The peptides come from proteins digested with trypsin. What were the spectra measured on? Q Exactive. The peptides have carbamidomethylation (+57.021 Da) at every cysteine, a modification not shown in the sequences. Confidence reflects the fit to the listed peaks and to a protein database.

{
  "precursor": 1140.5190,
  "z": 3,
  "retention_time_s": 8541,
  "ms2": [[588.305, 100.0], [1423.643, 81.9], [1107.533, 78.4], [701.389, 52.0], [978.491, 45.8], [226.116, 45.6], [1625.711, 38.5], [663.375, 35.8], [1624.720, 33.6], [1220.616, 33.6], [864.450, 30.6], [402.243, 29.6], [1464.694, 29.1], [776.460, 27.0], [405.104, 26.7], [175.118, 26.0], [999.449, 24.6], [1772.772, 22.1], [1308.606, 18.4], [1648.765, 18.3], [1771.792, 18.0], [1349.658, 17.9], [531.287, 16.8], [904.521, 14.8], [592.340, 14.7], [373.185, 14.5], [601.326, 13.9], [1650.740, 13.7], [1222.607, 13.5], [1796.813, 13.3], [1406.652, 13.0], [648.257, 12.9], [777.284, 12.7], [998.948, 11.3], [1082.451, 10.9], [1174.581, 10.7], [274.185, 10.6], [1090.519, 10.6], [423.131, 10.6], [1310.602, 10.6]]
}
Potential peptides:
1) LLDLHALGAECEDPQFCDEIENYLGDQVR [probable, 90%]
Modifications: only the fixed ones
Elemental formula: C146H223N39O52S2
Error: -2.7 ppm
Cleavages seen: 7 of 28
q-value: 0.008
Order taken from the database: L1-H5, G8-A9, E10-D26
Fragment matches: 663.375 -> b6, 402.243 -> y3, 776.460 -> b7, 405.104 -> int(CED), 175.118 -> y1, 904.521 -> b9, 592.340 -> b5, 373.185 -> int(PQF), 777.284 -> int(PQFCDE), 274.185 -> y2, 423.131 -> int(FCD)